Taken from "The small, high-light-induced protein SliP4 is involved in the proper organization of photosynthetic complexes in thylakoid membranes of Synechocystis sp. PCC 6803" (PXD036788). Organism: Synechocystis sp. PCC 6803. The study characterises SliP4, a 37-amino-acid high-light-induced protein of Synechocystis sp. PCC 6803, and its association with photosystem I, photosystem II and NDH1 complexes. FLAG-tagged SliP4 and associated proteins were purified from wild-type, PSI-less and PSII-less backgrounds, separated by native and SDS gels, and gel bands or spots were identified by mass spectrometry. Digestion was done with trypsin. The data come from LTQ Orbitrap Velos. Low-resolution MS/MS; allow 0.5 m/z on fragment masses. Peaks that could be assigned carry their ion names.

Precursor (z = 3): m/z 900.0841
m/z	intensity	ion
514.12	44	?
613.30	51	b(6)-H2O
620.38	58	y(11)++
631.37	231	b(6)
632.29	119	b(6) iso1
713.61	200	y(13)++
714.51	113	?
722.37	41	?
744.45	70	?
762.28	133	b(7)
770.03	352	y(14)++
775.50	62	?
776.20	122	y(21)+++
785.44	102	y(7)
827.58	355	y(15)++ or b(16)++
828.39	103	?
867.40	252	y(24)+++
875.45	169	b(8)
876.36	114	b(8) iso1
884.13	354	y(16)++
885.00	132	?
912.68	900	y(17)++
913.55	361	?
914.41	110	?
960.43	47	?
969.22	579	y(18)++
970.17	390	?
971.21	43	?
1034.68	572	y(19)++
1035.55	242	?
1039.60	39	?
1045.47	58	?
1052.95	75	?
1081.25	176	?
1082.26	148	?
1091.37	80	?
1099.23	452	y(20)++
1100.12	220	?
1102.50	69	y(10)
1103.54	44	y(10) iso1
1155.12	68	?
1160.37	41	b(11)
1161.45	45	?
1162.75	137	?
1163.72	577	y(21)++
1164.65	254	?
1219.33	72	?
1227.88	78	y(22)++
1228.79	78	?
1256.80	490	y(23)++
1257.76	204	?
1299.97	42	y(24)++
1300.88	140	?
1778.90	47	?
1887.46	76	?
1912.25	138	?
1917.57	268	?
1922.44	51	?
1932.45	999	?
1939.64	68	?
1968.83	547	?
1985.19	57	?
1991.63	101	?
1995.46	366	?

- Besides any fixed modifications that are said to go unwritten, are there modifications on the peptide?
  None to report.

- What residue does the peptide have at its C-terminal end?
  Lysine (K)

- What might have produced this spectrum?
  VSGEEEMIGLDIGEHGMEAYTGFVK
Confidence: 0.99

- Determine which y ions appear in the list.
  y7, y10, y11, y13, y14, y16, y17, y18, y19, y20, y21, y22, y23 and y24.